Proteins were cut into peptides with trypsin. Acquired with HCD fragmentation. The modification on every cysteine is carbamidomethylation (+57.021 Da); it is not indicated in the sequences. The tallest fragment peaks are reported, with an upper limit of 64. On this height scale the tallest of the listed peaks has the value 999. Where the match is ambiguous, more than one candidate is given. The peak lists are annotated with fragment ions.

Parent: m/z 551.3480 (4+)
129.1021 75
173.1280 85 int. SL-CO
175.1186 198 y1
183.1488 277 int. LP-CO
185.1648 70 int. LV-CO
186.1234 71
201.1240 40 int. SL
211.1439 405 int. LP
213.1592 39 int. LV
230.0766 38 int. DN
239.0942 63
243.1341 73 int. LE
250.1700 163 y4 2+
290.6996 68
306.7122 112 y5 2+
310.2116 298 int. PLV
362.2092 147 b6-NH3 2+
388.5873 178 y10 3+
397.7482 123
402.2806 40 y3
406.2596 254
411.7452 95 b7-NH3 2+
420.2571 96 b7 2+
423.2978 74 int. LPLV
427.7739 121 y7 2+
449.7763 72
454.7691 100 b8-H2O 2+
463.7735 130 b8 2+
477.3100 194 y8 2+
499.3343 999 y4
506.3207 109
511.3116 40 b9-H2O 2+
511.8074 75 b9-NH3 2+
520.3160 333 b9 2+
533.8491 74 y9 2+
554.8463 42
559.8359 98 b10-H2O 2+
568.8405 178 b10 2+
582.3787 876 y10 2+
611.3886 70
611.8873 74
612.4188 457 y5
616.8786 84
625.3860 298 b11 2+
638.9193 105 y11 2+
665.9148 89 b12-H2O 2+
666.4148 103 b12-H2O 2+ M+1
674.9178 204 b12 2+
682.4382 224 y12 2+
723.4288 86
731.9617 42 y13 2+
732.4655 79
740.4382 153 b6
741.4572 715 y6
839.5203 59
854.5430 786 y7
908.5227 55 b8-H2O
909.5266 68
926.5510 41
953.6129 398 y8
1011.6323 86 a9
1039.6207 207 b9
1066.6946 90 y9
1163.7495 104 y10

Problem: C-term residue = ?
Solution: Arginine (R)

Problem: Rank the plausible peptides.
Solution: RKILDNVSLPLVLELPVKR [0.99]